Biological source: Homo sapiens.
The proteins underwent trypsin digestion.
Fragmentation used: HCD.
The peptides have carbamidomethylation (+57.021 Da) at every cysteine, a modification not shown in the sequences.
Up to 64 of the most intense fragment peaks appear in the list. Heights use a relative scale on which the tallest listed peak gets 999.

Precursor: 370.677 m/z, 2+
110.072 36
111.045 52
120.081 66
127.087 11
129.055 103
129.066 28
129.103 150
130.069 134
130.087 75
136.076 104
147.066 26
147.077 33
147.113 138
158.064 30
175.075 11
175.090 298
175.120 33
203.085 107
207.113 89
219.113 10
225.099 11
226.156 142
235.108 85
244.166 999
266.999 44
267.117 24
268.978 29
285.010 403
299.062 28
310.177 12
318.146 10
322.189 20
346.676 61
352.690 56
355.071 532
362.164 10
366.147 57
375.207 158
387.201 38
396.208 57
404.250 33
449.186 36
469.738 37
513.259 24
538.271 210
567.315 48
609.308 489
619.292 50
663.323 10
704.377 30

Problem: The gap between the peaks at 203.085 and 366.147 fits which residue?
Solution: The difference is 163.062, which corresponds to tyrosine (Y), residue mass 163.063.

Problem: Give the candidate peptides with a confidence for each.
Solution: MAYMPK 0.98

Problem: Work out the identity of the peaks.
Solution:
129.103	y1-18
130.087	y1-17
136.076	immonium Y
147.113	y1
175.090	a2
203.085	b2
207.113	internal AY-28
226.156	y2-18
235.108	internal AY
244.166	y2
362.164	precursor-17(2+)
366.147	b3
375.207	y3
538.271	y4
609.308	y5

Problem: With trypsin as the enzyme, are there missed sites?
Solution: Zero missed sites.